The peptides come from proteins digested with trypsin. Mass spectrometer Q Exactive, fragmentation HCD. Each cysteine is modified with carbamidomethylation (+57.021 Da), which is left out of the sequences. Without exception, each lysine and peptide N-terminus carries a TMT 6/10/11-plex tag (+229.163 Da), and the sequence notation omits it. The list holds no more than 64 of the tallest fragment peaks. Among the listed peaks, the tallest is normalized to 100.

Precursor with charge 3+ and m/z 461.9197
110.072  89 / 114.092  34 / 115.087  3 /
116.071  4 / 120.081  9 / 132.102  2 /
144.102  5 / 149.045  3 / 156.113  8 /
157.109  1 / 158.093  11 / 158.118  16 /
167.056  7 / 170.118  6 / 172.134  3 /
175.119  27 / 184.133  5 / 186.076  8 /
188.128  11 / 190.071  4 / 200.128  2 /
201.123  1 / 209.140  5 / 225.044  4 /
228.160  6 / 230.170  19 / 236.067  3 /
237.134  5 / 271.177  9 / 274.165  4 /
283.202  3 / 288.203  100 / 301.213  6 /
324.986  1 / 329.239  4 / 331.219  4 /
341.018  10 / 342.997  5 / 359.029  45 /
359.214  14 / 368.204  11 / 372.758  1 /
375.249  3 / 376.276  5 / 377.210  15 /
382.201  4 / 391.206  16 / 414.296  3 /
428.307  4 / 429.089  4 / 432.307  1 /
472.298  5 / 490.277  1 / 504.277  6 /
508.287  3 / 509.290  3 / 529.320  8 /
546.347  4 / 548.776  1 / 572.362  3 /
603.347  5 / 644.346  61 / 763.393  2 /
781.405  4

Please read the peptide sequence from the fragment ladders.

The neutral mass is 1382.737 Da for the 3+ precursor at m/z 461.9197.

y ions read from the C-terminal end; the starting point is water plus a proton (19.018):
y1 175.119: +156.101 = R
y2 288.203: +113.084 = L/I
y4 504.277: +216.074 = a gap that may be D + T, or E + S (this step gives no order)
y5 603.347: +99.070 = V
The gap from the last y ion to the whole peptide (MH+) is 780.40, which corresponds to a gap (residues unknown)

b series, read from the N-terminus, starting from a proton (1.007):
b1 359.214: +358.207 = E with the terminal +229.16
b2 472.298: +113.084 = L/I
b3 529.320: +57.022 = G
b4 644.346: +115.026 = D
b5 781.405: +137.059 = H

Together the steps give ELGDHV{216.074}LR, with each open stretch written as its mass. Leu and Ile weigh the same, so both are written L.

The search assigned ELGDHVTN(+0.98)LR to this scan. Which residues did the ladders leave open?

The gap of 216.074 is TN(+0.98), calculated 216.075.
Whole peptide: calculated 1382.736 Da, measured 1382.737.

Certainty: very high
What each peak is:
110.072  immonium H
157.109  y(1)-H2O
158.093  y(1)-NH3
175.119  y(1)
201.123  VT internal
209.140  HV-CO internal
230.170  cleaved tag
237.134  HV internal
271.177  y(2)-NH3
288.203  y(2)
331.219  a(1)
359.214  b(1)
382.201  b(5)-H2O^2
391.206  b(5)^2
472.298  b(2)
504.277  y(4)
529.320  b(3)
548.776  b(8)^2
603.347  y(5)
644.346  b(4)
763.393  b(5)-H2O
781.405  b(5)